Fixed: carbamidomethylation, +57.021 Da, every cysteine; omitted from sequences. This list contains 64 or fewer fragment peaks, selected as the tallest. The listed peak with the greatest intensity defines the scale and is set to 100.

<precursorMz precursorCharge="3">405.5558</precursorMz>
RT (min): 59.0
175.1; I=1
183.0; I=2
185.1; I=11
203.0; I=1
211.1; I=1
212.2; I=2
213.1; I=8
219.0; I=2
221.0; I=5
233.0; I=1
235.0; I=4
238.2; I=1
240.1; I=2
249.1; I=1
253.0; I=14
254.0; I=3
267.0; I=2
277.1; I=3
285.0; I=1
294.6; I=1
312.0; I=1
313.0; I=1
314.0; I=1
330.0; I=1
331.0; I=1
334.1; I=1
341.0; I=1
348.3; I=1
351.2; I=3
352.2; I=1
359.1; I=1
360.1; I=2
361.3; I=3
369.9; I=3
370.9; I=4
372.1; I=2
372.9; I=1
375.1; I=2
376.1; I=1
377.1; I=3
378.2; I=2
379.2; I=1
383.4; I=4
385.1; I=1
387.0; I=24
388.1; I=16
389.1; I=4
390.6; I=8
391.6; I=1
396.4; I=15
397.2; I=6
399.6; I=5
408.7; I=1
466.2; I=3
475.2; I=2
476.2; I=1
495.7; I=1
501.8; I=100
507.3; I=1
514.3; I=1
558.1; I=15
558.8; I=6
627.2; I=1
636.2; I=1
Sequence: VLADDILYHR
Probability: 99%
Runners-up: none close
Modifications: none
Formula: C55H87N15O16
Theoretical neutral mass: 1213.6455 Da
Precursor mass error: +0.0 ppm
Bond coverage: 4 of 9
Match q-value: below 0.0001
Order not fixed by the main ion series: A3-D5, Y8-R10
Peak annotations:
* 501.8 = y8^2
* 558.1 = y9^2
* 185.1 = a2
* 213.1 = b2
* 370.9 = b7^2
* 351.2 = y5^2
* 475.2 = y3

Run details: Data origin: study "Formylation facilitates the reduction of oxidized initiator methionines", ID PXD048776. In terms of species, the sample is from Escherichia coli. The sample: method: C18 nanoLC, Orbitrap Fusion Lumos, positive mode, DDA CID. The digest was prepared with trypsin. How were the ions fragmented? By CID. Fragment tolerance: 0.5 m/z.